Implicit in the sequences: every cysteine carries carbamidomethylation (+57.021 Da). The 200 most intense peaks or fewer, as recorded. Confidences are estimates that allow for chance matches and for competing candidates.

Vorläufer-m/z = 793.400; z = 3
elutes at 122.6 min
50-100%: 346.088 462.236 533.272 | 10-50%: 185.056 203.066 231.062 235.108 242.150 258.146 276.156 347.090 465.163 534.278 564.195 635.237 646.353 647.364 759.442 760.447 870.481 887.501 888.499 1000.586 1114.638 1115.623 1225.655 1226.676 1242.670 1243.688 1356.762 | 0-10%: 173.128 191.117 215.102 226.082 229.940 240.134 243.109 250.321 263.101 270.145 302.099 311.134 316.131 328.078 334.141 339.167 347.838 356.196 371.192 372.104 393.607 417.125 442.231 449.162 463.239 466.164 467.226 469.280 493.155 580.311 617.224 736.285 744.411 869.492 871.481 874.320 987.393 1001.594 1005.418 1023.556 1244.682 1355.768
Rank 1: DDDFAATSSLIQNLQLLAWEK [99%]
Modified residues: none | Molecular formula: C106H164N26O36 | Protein match: Putative NAD(P)H nitroreductase YfhC (yfhC, O31571) | Location: 117-137 | Observed mass: 2377.178 Da | Order not fixed by the main ion series: S8-L10, E20-K21
Peak identities: a2 at 203.066 | b2 at 231.062 | int. DF-CO at 235.108 | int. IQ at 242.150 | int. QN at 243.109 | y2-H2O at 258.146 | int. DF at 263.101 | y2 at 276.156 | int. WE at 316.131 | b3-H2O at 328.078 | int. DFA at 334.141 | b3 at 346.088 | b3 isotope at 347.090 | int. IQN at 356.196 | y3 at 462.236 | y3 isotope at 463.239 | a4 at 465.163 | a4 isotope at 466.164 | int. LIQN at 469.280 | b4 at 493.155 | y4 at 533.272 | y4 isotope at 534.278 | b5 at 564.195 | b6-H2O at 617.224 | b6 at 635.237 | y5 at 646.353 | b7 at 736.285 | y6 at 759.442 | y6 isotope at 760.447 | y7-H2O at 869.492 | y7-NH3 at 870.481 | y7-NH3 isotope at 871.481 | y7 at 887.501 | y7 isotope at 888.499 | y8 at 1000.586 | y8 isotope at 1001.594 | b10-H2O at 1005.418 | y9 at 1114.638 | y10-NH3 at 1225.655 | y10 at 1242.670 | y11 at 1355.768

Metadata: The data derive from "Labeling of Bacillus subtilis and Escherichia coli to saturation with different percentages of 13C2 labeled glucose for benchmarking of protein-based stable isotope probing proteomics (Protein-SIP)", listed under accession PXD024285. Species in the dataset: Escherichia coli and Bacillus subtilis subsp. subtilis 6051-HGW. Sample conditions: strain: ATCC 6051; material: cells; medium: Bacillus minimal medium with glucose; treatment: glucose-2-13C labeling; dose: 0% 13C2 glucose (natural abundance). The peptides come from proteins digested with trypsin. The fragmentation method was HCD, and the measurements were made on Q Exactive Plus.